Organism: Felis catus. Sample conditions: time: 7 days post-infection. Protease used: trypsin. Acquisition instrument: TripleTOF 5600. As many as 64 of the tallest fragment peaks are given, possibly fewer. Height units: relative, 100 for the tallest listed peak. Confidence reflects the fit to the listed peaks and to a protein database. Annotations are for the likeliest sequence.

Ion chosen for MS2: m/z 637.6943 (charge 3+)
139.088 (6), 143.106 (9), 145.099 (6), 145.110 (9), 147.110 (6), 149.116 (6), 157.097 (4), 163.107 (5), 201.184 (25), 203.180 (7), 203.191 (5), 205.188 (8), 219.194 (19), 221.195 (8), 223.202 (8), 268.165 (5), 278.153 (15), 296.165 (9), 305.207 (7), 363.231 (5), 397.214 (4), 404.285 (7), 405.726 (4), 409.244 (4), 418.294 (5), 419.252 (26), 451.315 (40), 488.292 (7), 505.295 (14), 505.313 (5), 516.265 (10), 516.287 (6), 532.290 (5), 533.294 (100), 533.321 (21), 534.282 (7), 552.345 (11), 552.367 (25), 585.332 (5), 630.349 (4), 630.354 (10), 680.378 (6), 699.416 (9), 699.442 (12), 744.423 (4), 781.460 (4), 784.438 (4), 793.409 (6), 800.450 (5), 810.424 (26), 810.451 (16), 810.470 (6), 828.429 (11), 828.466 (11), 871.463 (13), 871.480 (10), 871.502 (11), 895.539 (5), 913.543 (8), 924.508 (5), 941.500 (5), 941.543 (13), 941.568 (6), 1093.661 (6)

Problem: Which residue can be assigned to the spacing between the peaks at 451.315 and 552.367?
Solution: Observed 101.052, residue mass 101.048, matched to threonine (T).

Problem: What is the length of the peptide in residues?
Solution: 12 residues long.

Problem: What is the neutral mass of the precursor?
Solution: From (m/z − 1.00728) × 3 we get 1910.061 Da.

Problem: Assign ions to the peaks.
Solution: y_1+ +K[+304.2054] (451.315) | y_2+ +T (552.367) | y_3+ +F (699.442) | y_5+ +GD (871.480) | b_1+ +[+304.2054]-N (419.252) | b_2+ +N (533.294) | b_3+ +P (630.349) | b_5+ +PT (828.466) | b_6+ +L (941.543) | y_7-H2O++ (533.321) | b_2-NH3+ (516.265) | b_5-H2O+ (810.451) | b_6-NH3+ (924.508) | a_2+ (505.295) | a_5+ (800.450) | a_6+ (913.543) | internal-VG (157.097) | internal-PPTL (409.244)

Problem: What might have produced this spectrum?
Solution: {"[+304.2054]-NNPPTLVGDFTK[+304.2054]": "99%"}

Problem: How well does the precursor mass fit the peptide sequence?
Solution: The mass error is -5.9 ppm, as the calculated m/z is 637.6980.

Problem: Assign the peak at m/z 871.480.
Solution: The ion observed at m/z 871.480 is y_5+. It represents the last 5 residues (GDFTK), charge 1+.

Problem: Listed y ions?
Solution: y1, y2, y3 and y5.

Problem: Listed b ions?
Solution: b1, b2, b3, b5 and b6.